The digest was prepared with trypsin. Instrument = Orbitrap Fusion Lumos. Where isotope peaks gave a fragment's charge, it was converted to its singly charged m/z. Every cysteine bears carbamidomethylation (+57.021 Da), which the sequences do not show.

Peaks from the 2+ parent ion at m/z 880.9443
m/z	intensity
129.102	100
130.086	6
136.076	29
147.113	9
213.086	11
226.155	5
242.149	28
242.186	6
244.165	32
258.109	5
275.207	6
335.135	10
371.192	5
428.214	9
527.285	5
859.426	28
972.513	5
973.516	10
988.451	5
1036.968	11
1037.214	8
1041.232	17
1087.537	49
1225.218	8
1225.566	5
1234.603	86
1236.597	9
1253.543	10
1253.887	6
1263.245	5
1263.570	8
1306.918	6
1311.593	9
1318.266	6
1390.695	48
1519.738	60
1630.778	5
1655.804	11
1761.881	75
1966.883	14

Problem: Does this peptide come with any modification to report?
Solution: None.

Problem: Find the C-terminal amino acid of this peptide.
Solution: It is lysine (K).

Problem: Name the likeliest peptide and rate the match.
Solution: IQEGVFDINNEANGIK - secure

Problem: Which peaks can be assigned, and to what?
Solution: 129.10 [y(1)-H2O], 130.09 [y(1)-NH3], 147.11 [y(1)], 242.15 [b(2)], 242.19 [y(2)-H2O], 258.11 [internal QE], 371.19 [b(3)], 428.21 [b(4)], 527.29 [b(5)], 859.43 [y(8)], 972.51 [y(9)], 1087.54 [y(10)], 1234.60 [y(11)], 1390.70 [y(13)], 1519.74 [y(14)], 1630.78 [y(15)-NH3]

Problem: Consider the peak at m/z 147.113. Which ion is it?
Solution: m/z 147.113, ion y(1), the last residue (K), charge 1+.